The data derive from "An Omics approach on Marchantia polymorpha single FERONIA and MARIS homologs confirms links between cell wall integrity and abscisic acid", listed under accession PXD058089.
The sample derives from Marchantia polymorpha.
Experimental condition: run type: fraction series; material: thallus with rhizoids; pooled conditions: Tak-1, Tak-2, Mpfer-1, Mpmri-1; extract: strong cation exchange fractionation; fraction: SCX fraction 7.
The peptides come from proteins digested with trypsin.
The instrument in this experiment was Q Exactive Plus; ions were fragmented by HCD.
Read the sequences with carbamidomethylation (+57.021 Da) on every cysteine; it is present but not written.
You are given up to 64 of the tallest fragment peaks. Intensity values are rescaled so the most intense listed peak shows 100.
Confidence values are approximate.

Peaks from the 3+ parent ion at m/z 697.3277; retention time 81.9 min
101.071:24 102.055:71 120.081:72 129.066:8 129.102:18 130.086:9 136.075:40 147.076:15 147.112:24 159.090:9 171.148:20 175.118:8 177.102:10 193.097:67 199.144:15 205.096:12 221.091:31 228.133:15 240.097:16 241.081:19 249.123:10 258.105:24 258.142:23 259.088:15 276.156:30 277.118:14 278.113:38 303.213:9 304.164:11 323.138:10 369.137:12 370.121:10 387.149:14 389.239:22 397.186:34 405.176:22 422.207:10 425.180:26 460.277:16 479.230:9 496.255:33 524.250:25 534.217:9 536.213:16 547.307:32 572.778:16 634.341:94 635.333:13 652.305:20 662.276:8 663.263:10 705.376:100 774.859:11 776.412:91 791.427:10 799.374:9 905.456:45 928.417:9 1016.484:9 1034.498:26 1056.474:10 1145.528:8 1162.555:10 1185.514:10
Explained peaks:
mz,ion
147.112,y1
276.156,y2
389.239,y3
460.277,y4
547.307,y5
634.341,y6
705.376,y7
776.412,y8
905.456,y9
1034.498,y10
1162.555,y11
221.091,b2
278.113,b3
425.180,b4
524.250,b5
652.305,b6
799.374,b7
928.417,b8
1056.474,b9
1185.514,b10
129.102,y1-H2O
130.086,y1-NH3
258.142,y2-H2O
1016.484,y10-H2O
1145.528,y11-NH3
572.778,y11-H2O++
774.859,y14-H2O++
193.097,a2
397.186,a4
496.255,a5
177.102,int. GF-CO
205.096,int. GF
228.133,int. VQ
240.097,int. EQ-H2O
249.123,int. FE-CO
258.105,int. EQ
277.118,int. FE
304.164,int. GFV
369.137,int. EQE-H2O
387.149,int. EQE
405.176,int. QFE
534.217,int. FEQE
101.071,imm(Q)
102.055,imm(E)
120.081,imm(F)
136.075,imm(Y)
Suggested sequence: GYGFVQFEQEEAASSAIEK (firm)
Elemental formula: C93H136N22O33; Precursor mass error: -1.3 ppm; Stretches of unproven order: G1-Y2